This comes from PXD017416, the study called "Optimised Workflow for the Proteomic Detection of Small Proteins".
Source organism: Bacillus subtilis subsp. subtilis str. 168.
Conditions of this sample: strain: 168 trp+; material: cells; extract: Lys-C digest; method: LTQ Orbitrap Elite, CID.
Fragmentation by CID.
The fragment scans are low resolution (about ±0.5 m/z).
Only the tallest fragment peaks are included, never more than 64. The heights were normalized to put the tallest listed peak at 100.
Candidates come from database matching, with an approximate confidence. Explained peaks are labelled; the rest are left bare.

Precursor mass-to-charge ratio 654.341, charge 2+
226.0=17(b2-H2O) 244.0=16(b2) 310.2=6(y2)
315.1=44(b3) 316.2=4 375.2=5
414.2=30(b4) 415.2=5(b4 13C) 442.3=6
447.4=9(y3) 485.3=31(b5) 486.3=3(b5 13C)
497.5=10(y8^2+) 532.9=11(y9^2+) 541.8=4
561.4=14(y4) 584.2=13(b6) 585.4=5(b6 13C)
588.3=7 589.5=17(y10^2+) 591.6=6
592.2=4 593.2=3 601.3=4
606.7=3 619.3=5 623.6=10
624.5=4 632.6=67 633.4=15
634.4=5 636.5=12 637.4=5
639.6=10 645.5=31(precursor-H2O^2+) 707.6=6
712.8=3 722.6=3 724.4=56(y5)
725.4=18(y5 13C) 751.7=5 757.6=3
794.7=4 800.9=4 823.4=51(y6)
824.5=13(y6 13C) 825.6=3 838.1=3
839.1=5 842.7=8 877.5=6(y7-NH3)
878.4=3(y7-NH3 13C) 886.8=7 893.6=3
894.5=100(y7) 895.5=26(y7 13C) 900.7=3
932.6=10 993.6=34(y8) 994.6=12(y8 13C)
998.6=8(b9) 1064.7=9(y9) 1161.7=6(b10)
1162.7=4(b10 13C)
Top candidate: [+43.0058]-SLAVAVYNHYK
Certainty: 0.90
Modified residues: carbamylation on the N-terminus
Intensity explained: 71%
Bond coverage: 10 of 10
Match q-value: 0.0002
From protein: ATP-dependent Clp protease ATP-binding subunit ClpX (clpX, P50866)
Position in protein: 84-94
Protein's organism: Bacillus subtilis